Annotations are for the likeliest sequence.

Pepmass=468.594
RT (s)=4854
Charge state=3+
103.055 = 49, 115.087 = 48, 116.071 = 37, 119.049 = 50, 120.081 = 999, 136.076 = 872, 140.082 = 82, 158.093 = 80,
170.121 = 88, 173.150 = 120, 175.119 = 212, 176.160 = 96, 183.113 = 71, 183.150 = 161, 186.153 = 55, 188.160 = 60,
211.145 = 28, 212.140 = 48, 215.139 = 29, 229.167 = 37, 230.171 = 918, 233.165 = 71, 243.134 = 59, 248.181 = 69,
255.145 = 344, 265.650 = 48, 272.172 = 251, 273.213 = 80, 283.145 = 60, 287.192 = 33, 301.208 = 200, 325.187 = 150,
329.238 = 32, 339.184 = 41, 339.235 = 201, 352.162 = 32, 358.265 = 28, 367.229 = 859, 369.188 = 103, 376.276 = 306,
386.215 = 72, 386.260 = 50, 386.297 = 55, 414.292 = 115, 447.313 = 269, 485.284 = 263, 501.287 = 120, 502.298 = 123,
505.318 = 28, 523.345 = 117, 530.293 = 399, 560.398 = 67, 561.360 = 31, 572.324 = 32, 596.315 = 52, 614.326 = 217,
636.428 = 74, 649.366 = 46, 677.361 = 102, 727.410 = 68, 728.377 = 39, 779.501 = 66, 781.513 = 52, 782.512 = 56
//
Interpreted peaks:
175.119: y1
272.172: y2
386.215: y3
485.284: y4
614.326: y5
727.410: y6
367.229: b1
530.293: b2
265.650: b2^2
677.361: b3
339.184: b3^2
158.093: y1-17
255.145: y2-17
369.188: y3-17
596.315: y5-18
339.235: a1
502.298: a2
649.366: a3
215.139: IE-28 internal
243.134: IE internal
120.081: immonium F
136.076: immonium Y
230.171: cleaved tag
Sequences that fit: {"[TMT6plex]-HYFIEVNPR": "99%"}
PTMs: a TMT 6/10/11-plex tag on the N-terminus
Molecular formula: C63[13C]4H99N16[15N]O16
Theoretical neutral mass: 1402.7560 Da
Precursor neutral mass: 1402.760 Da
Order not shown by the fragments: none

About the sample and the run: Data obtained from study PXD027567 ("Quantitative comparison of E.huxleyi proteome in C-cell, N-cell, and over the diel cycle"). Source species: Emiliania huxleyi. The protein sample was treated with trypsin for digestion. Fragmentation by HCD; spectra measured on Q Exactive HF.